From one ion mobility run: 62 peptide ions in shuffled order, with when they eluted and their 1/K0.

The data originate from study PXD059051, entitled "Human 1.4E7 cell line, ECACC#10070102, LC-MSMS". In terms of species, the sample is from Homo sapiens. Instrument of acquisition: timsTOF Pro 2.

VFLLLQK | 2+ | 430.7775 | 31.7 min | 0.763
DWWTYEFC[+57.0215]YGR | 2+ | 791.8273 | 39.2 min | 1.015
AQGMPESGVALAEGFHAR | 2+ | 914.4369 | 26.6 min | 1.220
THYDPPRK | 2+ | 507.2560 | 4.6 min | 0.785
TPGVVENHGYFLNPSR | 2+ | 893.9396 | 22.1 min | 1.132
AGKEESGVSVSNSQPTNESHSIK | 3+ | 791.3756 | 7.9 min | 0.959
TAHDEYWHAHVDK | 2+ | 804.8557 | 8.6 min | 1.053
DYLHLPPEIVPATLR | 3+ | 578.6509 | 37.0 min | 0.832
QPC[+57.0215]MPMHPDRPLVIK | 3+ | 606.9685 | 19.6 min | 0.882
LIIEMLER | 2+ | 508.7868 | 34.1 min | 0.831
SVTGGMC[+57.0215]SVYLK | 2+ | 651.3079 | 21.9 min | 0.938
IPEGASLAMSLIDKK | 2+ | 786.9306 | 34.0 min | 1.125
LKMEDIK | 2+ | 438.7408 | 11.0 min | 0.770
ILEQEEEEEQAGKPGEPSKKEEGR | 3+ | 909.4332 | 8.7 min | 1.001
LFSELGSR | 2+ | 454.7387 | 19.1 min | 0.790
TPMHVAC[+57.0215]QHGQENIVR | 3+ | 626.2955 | 9.5 min | 0.871
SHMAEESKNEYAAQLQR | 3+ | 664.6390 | 10.7 min | 0.908
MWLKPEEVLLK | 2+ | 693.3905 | 32.1 min | 1.056
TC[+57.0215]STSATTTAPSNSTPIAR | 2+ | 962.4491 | 11.2 min | 1.124
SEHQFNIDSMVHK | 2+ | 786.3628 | 18.8 min | 1.031
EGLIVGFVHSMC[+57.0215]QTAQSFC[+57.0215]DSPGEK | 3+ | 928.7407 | 39.8 min | 1.119
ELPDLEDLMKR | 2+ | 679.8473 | 34.5 min | 0.982
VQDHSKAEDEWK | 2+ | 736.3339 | 6.6 min | 0.966
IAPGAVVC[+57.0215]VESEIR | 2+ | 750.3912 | 29.2 min | 1.030
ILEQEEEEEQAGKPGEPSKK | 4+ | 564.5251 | 9.3 min | 0.823
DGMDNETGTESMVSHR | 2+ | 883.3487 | 12.3 min | 1.050
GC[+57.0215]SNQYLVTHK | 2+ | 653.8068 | 9.1 min | 0.935
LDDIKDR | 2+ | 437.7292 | 5.9 min | 0.789
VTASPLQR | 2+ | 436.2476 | 10.0 min | 0.756
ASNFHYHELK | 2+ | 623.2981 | 8.5 min | 0.946
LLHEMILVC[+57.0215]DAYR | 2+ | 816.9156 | 30.0 min | 1.068
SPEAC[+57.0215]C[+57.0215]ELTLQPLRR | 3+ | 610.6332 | 22.9 min | 0.857
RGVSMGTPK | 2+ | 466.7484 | 6.1 min | 0.794
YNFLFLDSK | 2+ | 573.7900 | 36.6 min | 0.855
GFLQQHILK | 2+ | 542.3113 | 21.0 min | 0.888
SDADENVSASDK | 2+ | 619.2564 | 5.5 min | 0.873
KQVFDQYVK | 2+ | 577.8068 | 14.3 min | 0.896
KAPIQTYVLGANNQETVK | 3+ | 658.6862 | 20.5 min | 0.935
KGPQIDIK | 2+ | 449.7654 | 10.1 min | 0.777
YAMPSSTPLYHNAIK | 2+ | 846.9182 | 21.8 min | 1.078
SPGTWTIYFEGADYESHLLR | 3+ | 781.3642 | 38.2 min | 1.010
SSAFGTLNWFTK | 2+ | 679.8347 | 37.0 min | 0.944
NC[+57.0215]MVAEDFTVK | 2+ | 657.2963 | 23.9 min | 0.926
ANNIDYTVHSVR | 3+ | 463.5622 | 13.2 min | 0.804
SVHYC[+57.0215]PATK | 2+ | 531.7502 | 6.0 min | 0.886
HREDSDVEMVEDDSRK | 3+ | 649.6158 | 9.4 min | 0.886
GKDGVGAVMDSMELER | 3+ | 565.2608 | 26.5 min | 0.789
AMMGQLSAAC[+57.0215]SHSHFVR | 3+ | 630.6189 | 17.2 min | 0.892
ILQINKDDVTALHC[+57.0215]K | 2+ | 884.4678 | 19.3 min | 1.138
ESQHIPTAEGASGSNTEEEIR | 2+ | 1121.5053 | 13.1 min | 1.231
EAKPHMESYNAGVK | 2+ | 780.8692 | 7.8 min | 0.990
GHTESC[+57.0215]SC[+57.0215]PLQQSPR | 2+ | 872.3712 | 7.9 min | 1.029
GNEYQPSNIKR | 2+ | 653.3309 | 7.8 min | 0.919
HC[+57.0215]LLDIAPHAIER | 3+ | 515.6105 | 24.1 min | 0.809
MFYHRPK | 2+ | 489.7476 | 6.5 min | 0.830
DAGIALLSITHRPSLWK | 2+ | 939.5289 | 34.5 min | 1.201
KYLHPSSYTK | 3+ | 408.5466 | 6.2 min | 0.757
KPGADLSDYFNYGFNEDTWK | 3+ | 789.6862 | 36.0 min | 0.903
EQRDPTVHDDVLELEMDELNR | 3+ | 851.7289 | 32.2 min | 0.946
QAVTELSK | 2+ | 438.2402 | 8.6 min | 0.787
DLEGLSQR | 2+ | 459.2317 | 14.3 min | 0.788
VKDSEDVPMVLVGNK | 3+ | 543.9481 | 23.7 min | 0.812